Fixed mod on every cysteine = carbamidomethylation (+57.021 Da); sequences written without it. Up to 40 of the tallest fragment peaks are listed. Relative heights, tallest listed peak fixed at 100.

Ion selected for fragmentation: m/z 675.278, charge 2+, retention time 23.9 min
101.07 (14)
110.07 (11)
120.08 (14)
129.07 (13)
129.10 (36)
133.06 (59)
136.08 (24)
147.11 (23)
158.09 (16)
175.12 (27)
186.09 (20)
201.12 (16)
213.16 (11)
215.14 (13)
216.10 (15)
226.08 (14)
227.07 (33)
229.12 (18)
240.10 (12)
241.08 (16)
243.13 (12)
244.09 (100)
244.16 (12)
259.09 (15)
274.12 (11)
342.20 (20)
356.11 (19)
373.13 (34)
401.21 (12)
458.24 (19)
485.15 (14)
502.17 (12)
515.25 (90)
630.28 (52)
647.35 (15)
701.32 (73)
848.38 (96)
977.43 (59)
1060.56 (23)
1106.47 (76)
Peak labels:
- y1, 175.12
- y3, 401.21
- y4, 458.24
- y5, 515.25
- y6, 630.28
- y7, 701.32
- y8, 848.38
- y9, 977.43
- y10, 1106.47
- b2, 244.09
- b3, 373.13
- b4, 502.17
- y1-NH3, 158.09
- b2-H2O, 226.08
- b2-NH3, 227.07
- b3-NH3, 356.11
- b4-NH3, 485.15
- a2, 216.10
- int. EE-H2O, 241.08
- int. EE, 259.09
- Imm-Q, 101.07
- Imm-F, 120.08
Candidates:
- DQEEFADGGPER (99%)
Modifications: none
Calculated monoisotopic mass: 1348.5531 Da
Intensity explained: 70%
From protein: RNA helicase (LOC116293930, A0A6P8HNP3)
Location: 12-23
Precursor neutral mass: 1348.541 Da
Order not shown by the fragments: D1-Q2, P10-E11

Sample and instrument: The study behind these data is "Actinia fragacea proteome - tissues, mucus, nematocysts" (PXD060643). organism=Actinia fragacea. Sample conditions: extract: SDT buffer protein extract, trypsin digest. Protease for the digest: trypsin. MS2 spectra: HCD, acquired on Q Exactive HF.